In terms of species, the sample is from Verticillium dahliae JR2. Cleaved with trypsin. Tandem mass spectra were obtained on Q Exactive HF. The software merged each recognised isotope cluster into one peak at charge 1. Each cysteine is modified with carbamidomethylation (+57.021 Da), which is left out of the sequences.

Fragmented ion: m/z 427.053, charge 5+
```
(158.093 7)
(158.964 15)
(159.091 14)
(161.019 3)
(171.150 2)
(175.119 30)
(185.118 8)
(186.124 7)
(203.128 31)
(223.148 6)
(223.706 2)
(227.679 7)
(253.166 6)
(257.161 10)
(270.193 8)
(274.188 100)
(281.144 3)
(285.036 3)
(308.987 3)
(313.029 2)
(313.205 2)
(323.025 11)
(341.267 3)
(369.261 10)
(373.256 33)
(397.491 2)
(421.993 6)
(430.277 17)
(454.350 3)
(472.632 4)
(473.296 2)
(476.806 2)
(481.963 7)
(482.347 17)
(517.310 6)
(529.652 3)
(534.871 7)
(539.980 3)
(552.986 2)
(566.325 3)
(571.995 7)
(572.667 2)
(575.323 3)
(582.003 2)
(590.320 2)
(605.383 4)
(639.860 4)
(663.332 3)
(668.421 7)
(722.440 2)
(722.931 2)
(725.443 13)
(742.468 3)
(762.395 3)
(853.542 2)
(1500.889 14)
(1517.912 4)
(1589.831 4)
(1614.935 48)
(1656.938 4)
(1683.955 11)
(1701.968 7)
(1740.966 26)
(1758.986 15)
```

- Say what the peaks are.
  175.119 y1+ +R, 274.188 y2+ +V, 373.256 y3+ +V, 430.277 y4+ +G, 517.310 y5+ +S, 590.320 y11++, 639.860 y12++ +V, 270.193 b2+ +IR, 369.261 b3+ +V, 482.347 b4+ +I, 668.421 b5+ +W, 725.443 b6+ +G, 853.542 b7+ +K, 476.806 b8++ +V, 605.383 b10++ +TR, 722.440 b12++ +PH, 481.963 b12+++, 1500.889 b13+ +G, 1614.935 b14+ +N, 1701.968 b15+ +S, 1758.986 b16+ +G, 158.093 y1-NH3+, 257.161 y2-NH3+, 253.166 b2-NH3+, 1683.955 b15-H2O+, 1740.966 b16-H2O+, 341.267 a3+, 454.350 a4+, 186.124 int GK, 159.091 immonium W

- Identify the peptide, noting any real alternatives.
  IRVIWGKVTRPHGNSGVVR, probability 0.99

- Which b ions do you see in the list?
  b2, b3, b4, b5, b6, b7, b8, b10, b12, b13, b14, b15 and b16.